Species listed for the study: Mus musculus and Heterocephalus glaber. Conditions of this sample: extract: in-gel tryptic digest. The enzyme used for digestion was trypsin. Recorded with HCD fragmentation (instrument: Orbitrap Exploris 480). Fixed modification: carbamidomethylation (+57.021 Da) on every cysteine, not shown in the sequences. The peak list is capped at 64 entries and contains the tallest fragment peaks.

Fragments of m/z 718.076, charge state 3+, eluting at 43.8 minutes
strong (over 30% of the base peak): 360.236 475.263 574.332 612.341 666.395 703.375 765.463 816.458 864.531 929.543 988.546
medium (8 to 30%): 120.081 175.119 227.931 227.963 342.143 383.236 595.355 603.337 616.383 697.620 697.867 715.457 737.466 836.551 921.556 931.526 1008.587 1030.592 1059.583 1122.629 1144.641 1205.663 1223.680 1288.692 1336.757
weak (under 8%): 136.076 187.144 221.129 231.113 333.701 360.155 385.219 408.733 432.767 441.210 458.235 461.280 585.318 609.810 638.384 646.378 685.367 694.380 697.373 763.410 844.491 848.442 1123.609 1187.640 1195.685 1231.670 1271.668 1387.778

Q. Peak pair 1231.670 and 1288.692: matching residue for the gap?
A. The two peaks differ by 57.022; this matches glycine (G), residue mass 57.021.

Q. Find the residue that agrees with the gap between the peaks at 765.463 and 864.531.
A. Subtraction gives 99.068, which matches the residue mass of valine (V) (99.068).

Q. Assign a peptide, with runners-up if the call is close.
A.
* DRLPLAVVGSNTIIEVN(deam)GKR | very likely, 90%

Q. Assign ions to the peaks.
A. y1 175.119, y3 360.236, y4 475.263, y5 574.332, y6 703.375, y7 816.458, y7²⁺ 408.733, y8 929.543, y9 1030.592, y10 1144.641, y11 1231.670, y12 1288.692, y13²⁺ 694.380, b3 385.219, b5 595.355, b6 666.395, b6²⁺ 333.701, b7 765.463, b7²⁺ 383.236, b8 864.531, b8²⁺ 432.767, b9 921.556, b9²⁺ 461.280, b10 1008.587, b11 1122.629, b12 1223.680, b12²⁺ 612.341, b13 1336.757, y4-NH3 458.235, y6-H2O 685.367, y12-NH3 1271.668, b12-H2O 1205.663, b12-H2O²⁺ 603.337, a7 737.466, a12 1195.685, internal GSNT 360.155

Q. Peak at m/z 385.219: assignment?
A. The peak at m/z 385.219 is b3: the first 3 residues (DRL), charge 1+.

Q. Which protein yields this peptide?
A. Septin-7 (Septin7, O55131, Mus musculus), residues 241 to 260; the same sequence is also encoded elsewhere (other genes: 2).

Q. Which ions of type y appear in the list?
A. y1, y3, y4, y5, y6, y7, y8, y9, y10, y11, y12 and y13.

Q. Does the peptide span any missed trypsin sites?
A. Cleavage was missed after R2 and K19, for a total of 2.